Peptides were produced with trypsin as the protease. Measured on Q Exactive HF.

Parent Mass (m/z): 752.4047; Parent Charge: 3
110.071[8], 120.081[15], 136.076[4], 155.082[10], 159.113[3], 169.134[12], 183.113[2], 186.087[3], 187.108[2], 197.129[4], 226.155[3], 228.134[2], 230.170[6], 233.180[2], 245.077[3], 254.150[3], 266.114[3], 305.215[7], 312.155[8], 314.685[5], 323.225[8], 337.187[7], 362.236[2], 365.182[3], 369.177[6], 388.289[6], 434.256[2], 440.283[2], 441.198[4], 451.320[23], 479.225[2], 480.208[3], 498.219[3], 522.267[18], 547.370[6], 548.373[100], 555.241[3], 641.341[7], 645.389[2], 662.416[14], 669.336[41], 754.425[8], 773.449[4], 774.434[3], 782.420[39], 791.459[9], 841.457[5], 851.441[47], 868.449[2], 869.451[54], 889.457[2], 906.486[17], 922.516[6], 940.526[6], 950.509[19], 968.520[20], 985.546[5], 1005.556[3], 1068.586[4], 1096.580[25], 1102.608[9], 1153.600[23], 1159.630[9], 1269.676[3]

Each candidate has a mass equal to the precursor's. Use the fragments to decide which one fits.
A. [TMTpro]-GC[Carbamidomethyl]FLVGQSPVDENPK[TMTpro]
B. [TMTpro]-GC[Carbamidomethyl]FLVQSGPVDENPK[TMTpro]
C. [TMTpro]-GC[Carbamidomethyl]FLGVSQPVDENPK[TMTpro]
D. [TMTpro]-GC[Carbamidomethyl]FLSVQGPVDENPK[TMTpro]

Choice D, [TMTpro]-GC[Carbamidomethyl]FLSVQGPVDENPK[TMTpro].

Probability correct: 99%
Assignments:
451.320 → y1
548.373 → y2
662.416 → y3
791.459 → y4
906.486 → y5
1005.556 → y6
1102.608 → y7
1159.630 → y8
362.236 → b1
522.267 → b2
669.336 → b3
782.420 → b4
869.451 → b5
968.520 → b6
1096.580 → b7
1153.600 → b8
645.389 → y3-NH3
773.449 → y4-H2O
774.434 → y4-NH3
889.457 → y5-NH3
1269.676 → y9-H2O
851.441 → b5-H2O
950.509 → b6-H2O
641.341 → a3
754.425 → a4
841.457 → a5
940.526 → a6
1068.586 → a7
155.082 → GP internal
159.113 → SV-CO internal
169.134 → PV-CO internal
186.087 → QG internal
187.108 → SV internal
197.129 → PV internal
228.134 → VQ internal
245.077 → DE internal
254.150 → GPV internal
312.155 → PVD internal
369.177 → GPVD internal
441.198 → PVDE internal
555.241 → PVDEN internal
120.081 → immonium F
305.215 → tag ion